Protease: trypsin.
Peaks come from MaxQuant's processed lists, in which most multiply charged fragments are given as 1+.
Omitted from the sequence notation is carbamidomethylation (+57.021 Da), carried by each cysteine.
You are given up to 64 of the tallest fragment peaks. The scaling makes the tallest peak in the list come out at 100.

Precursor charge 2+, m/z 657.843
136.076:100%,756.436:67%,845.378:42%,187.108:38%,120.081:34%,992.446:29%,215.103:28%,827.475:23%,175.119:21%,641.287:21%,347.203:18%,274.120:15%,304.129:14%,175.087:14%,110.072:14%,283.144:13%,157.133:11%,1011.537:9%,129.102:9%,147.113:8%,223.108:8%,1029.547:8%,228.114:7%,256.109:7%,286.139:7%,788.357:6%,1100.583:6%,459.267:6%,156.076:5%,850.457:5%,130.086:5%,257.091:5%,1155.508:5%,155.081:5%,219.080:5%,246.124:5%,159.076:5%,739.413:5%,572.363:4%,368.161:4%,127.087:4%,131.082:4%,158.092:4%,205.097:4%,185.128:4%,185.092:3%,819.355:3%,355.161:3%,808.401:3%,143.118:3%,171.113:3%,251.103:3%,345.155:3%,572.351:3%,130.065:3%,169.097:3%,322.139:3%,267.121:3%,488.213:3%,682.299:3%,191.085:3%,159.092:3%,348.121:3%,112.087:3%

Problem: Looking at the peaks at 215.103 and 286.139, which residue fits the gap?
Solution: Delta = 71.036; match: alanine (A) (residue mass 71.037).

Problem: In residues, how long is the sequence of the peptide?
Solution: Number of residues: 12.

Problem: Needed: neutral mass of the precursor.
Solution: By the relation M = (m/z − 1.00728) × 2, M is 1313.671 Da.

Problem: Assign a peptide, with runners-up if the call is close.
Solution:
1. DVAW(+15.99)APSLGLNR [0.90]

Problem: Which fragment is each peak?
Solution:
112.087,imm(R-17)
158.092,y(1)-17
159.092,imm(W)
175.119,y(1)
187.108,a(2)
215.103,b(2)
286.139,b(3)
345.155,int(AW(+15.99)A)
459.267,y(4)
488.213,b(4)
572.351,y(5)
739.413,y(7)-17
756.436,y(7)
827.475,y(8)
1011.537,y(9)-18
1029.547,y(9)
1100.583,y(10)

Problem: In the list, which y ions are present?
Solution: y1, y4, y5, y7, y8, y9 and y10.

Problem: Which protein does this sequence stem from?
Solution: Protein SEC13 homolog (LOC118275342, A0A2H1V4N6, Spodoptera frugiperda), residues 214 to 225.

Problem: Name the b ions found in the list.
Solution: b2, b3 and b4.